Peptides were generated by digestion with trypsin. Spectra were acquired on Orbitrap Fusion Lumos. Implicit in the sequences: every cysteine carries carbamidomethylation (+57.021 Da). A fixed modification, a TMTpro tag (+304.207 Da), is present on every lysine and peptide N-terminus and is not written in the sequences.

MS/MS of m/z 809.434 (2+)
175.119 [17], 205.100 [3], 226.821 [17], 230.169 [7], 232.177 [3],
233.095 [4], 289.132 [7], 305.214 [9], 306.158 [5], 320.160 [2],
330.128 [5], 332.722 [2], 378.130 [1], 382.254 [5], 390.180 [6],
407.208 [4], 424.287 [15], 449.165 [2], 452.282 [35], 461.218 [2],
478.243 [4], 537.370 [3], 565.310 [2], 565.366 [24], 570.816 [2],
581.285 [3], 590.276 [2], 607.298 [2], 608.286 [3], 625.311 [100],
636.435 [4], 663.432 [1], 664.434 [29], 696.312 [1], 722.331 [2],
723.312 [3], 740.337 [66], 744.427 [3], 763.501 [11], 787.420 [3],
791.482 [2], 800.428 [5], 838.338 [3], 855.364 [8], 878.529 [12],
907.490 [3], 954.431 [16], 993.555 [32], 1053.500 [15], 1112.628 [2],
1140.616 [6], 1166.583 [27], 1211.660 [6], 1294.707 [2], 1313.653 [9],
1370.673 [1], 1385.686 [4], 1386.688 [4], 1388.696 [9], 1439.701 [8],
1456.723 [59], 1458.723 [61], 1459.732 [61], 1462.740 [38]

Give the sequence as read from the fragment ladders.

The precursor ion (m/z 809.434, charge 2+) has a neutral mass of 1616.853 Da.

Starting from water plus a proton (19.018), the y series reads from the C-terminus:
y1 175.119: +156.101 = R
y2 306.158: +131.039 = M
y3 407.208: +101.050 = T
y4 478.243: +71.035 = A
y5 625.311: +147.068 = F
y6 740.337: +115.026 = D
y7 855.364: +115.027 = D
y8 954.431: +99.067 = V
y9 1053.500: +99.069 = V
y10 1166.583: +113.083 = L/I
What remains between the final y ion and the whole peptide (MH+)? 451.28 = F with the terminal +304.21

b ladder, read from the N-terminal end, beginning with a proton (1.007):
b1 452.282: +451.275 = F with the terminal +304.21
b2 565.366: +113.084 = L/I
b3 664.434: +99.068 = V
b4 763.501: +99.067 = V
b5 878.529: +115.028 = D
b6 993.555: +115.026 = D
b7 1140.616: +147.061 = F
b8 1211.660: +71.044 = A
Last b ion to whole peptide (MH+, less water): 388.19 = a gap of unknown composition

So the match is FLVVDDFATMR, and its mass works out to 1616.856 Da. Caveat: nothing in these steps tells L from I.

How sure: 0.99
Assignments:
- y5, 625.311
- y6, 740.337
- b1, 452.282
- b6, 993.555
- b3, 664.434
- y10, 1166.583
- b2, 565.366
- y1, 175.119
- y8, 954.431
- a1, 424.287
- y9, 1053.500
- b5, 878.529
- b4, 763.501
- tag ion, 305.214
- y7, 855.364
- y2-17, 289.132
- y3-17, 390.180
- b8, 1211.660
- b7, 1140.616
- y2, 306.158
- precursor-18^2, 800.428
- int. VDD, 330.128
- y3, 407.208
- a3, 636.435
- y4, 478.243
- int. TM, 233.095
- y6-17, 723.312
- a2, 537.370
- y5-17, 608.286
- y7-17, 838.338
- int. TM-28, 205.100
- y4-17, 461.218
- y5-18, 607.298
- y6-18, 722.331
- a7, 1112.628
- b9-18, 1294.707
- int. FAT, 320.160
- int. DDFA, 449.165
- int. DDF, 378.130